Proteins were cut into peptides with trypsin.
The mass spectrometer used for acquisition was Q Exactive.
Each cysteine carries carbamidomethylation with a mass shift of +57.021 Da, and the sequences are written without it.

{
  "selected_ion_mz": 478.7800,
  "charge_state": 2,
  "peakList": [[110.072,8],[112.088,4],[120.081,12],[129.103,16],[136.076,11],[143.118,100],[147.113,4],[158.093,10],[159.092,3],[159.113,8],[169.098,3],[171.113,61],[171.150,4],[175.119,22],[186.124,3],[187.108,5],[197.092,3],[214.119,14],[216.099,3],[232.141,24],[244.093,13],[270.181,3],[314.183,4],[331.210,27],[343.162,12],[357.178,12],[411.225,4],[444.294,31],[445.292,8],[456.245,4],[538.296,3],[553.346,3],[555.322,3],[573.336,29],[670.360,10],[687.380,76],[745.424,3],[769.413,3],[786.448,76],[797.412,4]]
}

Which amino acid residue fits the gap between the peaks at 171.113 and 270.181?
The interval measures 99.068 and matches valine (V), residue mass 99.068.

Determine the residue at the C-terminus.
R, arginine.

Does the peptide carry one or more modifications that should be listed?
None.

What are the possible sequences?
AVVNELVGR (very strong)

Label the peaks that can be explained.
y1 at 175.119, y2 at 232.141, y3 at 331.210, y4 at 444.294, y5 at 573.336, y6 at 687.380, y7 at 786.448, b2 at 171.113, b3 at 270.181, y1-NH3 at 158.093, y3-NH3 at 314.183, y5-H2O at 555.322, a2 at 143.118, int VN-CO at 186.124, int VN at 214.119, int NE-CO at 216.099, int NE at 244.093, int VNE at 343.162, int NEL at 357.178, int VNEL at 456.245, immonium R-NH3 at 112.088